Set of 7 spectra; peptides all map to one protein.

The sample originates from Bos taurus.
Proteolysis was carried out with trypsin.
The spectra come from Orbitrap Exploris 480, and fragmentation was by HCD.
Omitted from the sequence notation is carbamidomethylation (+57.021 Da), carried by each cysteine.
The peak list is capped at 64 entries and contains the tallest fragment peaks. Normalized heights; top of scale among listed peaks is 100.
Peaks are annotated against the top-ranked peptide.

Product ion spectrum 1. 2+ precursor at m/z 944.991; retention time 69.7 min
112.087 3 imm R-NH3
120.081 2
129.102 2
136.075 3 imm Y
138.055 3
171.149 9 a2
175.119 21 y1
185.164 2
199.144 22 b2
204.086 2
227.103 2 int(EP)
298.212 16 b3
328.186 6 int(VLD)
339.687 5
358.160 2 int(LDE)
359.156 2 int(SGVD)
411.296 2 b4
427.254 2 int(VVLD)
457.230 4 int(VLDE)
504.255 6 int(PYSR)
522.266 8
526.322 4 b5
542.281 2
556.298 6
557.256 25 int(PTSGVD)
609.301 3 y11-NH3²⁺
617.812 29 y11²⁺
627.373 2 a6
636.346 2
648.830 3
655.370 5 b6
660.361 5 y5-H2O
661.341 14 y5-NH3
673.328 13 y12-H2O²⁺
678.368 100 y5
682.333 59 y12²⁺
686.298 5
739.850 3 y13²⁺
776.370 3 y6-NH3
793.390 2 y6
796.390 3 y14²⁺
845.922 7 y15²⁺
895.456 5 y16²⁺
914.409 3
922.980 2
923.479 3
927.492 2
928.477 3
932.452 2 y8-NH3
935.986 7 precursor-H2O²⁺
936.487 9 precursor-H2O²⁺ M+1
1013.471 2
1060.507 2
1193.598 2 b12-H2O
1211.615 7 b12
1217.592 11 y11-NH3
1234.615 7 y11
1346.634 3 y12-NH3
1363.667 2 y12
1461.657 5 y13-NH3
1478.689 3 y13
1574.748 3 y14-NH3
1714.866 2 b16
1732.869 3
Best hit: VVVLDEPTSGVDPYSRR
Match probability: 0.99

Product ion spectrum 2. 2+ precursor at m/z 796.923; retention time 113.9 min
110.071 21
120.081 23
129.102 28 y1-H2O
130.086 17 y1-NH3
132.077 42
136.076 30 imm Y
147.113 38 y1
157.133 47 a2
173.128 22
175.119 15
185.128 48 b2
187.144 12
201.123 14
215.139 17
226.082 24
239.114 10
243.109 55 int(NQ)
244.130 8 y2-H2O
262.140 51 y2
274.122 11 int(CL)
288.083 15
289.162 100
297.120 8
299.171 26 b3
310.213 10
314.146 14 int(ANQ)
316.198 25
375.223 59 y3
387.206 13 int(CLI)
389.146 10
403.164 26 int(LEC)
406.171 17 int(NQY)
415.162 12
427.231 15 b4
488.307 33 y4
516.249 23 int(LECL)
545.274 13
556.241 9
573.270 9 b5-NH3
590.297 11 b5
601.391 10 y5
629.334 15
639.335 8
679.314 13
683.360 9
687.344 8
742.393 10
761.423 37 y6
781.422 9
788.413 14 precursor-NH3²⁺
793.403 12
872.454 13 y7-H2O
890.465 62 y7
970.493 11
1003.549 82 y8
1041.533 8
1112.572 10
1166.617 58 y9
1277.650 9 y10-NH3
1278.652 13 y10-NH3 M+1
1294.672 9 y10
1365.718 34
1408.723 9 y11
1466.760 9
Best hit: LANQYLECLILDK
Match probability: 0.99

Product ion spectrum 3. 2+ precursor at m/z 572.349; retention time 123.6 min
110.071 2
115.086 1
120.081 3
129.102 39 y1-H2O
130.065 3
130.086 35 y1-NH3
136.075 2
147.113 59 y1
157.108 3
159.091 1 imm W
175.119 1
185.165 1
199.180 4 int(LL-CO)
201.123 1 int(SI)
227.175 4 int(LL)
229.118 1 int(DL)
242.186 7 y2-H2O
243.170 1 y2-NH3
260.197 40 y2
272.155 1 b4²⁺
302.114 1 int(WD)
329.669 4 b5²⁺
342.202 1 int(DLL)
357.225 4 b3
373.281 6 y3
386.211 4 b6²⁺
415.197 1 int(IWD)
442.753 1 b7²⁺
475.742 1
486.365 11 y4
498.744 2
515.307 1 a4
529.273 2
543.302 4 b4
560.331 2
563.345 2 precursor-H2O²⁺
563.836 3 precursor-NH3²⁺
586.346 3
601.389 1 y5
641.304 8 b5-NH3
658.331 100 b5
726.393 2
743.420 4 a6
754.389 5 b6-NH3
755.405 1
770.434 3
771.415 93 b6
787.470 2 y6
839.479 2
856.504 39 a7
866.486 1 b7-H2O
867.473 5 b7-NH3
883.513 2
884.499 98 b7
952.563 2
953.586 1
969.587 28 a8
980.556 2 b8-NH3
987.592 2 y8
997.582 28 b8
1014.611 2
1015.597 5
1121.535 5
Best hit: RSIWDLLLK
Match probability: 0.99

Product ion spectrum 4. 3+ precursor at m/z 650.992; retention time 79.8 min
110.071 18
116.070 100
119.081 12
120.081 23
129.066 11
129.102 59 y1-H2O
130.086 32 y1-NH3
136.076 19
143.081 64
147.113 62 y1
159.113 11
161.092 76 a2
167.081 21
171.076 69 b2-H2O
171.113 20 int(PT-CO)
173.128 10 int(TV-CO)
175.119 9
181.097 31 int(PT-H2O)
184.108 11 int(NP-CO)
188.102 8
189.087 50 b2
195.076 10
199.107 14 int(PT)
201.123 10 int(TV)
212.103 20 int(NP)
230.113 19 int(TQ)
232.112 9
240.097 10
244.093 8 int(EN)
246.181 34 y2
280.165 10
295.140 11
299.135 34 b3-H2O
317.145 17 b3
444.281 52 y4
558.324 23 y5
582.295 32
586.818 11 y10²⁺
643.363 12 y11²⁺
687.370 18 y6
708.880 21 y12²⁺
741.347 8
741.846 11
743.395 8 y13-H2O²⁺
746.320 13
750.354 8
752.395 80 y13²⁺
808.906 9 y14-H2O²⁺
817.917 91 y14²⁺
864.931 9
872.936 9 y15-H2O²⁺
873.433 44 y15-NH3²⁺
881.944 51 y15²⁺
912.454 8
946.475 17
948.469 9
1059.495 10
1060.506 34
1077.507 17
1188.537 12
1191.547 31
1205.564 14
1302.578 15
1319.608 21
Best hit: STQMSMIRDTLENPTVK
Match probability: 0.99

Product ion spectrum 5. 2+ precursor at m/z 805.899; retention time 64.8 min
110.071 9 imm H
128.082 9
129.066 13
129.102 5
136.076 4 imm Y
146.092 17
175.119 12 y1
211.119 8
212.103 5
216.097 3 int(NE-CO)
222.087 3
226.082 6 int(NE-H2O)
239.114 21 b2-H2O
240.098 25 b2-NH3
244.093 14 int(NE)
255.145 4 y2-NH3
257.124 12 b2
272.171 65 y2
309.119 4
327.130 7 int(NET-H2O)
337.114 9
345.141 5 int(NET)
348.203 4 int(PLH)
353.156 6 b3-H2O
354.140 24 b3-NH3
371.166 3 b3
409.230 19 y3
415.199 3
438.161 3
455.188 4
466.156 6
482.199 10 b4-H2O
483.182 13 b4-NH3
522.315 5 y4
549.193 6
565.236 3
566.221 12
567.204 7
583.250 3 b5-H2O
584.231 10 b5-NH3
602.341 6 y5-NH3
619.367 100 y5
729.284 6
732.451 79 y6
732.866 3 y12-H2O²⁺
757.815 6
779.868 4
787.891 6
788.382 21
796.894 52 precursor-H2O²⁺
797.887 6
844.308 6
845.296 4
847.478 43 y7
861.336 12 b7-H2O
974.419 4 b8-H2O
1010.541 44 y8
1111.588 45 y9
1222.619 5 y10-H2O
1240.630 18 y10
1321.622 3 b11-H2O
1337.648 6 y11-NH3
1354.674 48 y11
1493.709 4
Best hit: QQNETYDLPLHPR
Match probability: 0.99

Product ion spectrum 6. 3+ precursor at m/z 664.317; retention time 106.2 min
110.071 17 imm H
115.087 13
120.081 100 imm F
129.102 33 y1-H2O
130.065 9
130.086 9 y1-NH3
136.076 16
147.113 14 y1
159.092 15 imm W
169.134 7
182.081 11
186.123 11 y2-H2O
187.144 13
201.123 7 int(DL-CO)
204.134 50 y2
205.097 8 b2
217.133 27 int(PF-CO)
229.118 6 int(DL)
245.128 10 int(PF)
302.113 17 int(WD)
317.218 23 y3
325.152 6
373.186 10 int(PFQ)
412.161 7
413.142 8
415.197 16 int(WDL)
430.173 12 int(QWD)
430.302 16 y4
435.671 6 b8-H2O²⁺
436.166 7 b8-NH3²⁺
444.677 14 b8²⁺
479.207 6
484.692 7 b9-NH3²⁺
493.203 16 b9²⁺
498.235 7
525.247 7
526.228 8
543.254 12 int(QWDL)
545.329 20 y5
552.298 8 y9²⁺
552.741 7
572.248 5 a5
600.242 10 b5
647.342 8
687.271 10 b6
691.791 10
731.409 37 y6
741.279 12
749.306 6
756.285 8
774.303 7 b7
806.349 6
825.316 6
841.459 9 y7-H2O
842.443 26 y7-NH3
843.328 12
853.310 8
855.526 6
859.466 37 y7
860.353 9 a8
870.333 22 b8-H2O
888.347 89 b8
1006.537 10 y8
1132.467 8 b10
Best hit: FGEEHSSNPFQWDLIGK
Match probability: 0.99

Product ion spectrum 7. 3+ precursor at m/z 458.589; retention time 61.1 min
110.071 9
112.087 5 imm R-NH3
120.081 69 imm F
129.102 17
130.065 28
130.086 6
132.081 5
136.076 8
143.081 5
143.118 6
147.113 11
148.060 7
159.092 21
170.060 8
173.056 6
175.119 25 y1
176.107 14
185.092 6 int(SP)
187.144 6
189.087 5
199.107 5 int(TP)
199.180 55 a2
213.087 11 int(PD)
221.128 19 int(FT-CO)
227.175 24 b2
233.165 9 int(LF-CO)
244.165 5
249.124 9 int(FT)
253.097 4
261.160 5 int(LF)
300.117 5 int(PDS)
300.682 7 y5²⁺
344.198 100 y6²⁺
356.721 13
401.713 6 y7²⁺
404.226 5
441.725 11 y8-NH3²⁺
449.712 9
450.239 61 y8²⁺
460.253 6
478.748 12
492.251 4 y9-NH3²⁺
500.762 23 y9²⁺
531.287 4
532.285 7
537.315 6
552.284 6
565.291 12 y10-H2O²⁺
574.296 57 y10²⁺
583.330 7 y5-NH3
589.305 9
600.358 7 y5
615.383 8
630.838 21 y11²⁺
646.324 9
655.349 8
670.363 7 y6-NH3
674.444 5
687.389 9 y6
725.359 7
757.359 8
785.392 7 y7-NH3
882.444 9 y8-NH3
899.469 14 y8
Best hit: ILFTPDSPATRR
Match probability: 0.99

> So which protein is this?
Retinal-specific phospholipid-transporting ATPase ABCA4 (ABCA4, F1MWM0).